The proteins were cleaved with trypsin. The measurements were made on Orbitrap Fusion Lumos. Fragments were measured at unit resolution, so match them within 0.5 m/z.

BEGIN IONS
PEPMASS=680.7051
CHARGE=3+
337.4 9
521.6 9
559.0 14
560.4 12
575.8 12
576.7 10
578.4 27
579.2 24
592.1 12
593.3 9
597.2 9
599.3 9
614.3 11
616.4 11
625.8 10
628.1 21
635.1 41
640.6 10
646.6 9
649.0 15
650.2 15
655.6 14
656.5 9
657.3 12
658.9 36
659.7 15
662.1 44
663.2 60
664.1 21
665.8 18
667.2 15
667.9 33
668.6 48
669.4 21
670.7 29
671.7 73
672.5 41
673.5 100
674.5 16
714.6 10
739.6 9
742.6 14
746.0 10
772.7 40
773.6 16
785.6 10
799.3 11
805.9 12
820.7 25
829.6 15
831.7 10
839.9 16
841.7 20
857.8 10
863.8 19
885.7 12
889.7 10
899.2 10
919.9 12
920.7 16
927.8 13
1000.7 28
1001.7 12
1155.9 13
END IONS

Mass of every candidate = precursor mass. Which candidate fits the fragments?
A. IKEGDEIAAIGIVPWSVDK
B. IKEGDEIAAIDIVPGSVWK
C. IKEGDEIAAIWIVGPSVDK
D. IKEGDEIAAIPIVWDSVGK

Option B. Totals of matched b and y ions: 8 for A, 14 for B, 8 for C and 7 for D.

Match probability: 0.99
Fragment annotation: y6 (673.5), y7 (772.7), y8 (885.7), y9 (1000.7), b7 (785.6), b9 (927.8), b11 (1155.9), b11^2 (578.4), b12^2 (635.1), y6 M+1 (674.5), y7 M+1 (773.6), y9 M+1 (1001.7)